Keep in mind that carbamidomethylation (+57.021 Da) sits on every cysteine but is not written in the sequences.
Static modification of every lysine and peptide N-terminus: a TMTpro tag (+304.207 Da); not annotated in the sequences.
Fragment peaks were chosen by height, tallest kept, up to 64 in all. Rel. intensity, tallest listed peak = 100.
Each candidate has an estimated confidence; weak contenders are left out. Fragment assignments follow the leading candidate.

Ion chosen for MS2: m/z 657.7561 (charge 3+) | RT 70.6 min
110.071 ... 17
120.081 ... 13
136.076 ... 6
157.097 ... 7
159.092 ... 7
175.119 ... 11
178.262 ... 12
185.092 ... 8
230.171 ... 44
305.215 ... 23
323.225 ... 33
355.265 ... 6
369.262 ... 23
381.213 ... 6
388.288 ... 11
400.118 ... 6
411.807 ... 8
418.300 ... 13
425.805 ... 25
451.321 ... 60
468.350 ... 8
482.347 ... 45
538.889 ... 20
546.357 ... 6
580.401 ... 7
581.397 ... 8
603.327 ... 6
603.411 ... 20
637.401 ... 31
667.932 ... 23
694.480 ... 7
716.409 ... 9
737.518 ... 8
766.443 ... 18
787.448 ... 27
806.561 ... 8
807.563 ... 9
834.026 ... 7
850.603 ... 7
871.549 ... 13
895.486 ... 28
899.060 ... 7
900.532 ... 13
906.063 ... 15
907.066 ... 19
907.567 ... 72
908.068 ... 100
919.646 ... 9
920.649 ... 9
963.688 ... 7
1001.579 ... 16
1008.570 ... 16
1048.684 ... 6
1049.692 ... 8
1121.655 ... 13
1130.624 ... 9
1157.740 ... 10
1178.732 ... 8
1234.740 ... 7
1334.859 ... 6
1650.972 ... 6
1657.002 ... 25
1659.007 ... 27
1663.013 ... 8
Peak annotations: 451.321 y1, 637.401 y2, 766.443 y3, 895.486 y4, 1008.570 y5, 1121.655 y6, 1234.740 y7, 737.518 b1, 369.262 b1²⁺, 850.603 b2, 425.805 b2²⁺, 963.688 b3, 482.347 b3²⁺, 538.889 b4²⁺, 603.411 b5²⁺, 1334.859 b6, 667.932 b6²⁺, 159.092 W immonium, 305.215 intact tag
Interpretation: KILIEEWK (prob. 0.99)
Modifications: only the fixed ones | Formula: C75[13C]21H158N14[15N]6O22 | Monoisotopic mass: 1970.2386 Da | Precursor mass error: +4.0 ppm | Matched intensity: 36% | From protein: Glucosidase 2 subunit beta (Prkcsh, O08795) | Position in protein: 142-149 | Protein's organism: Mus musculus | Precursor neutral mass: 1970.246 Da

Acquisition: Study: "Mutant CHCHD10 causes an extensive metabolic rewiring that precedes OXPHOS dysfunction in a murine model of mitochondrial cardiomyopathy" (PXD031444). Sample organism: Mus musculus. Sample conditions: material: heart. Enzyme: trypsin. Instrument and fragmentation method: Orbitrap Fusion Lumos, HCD.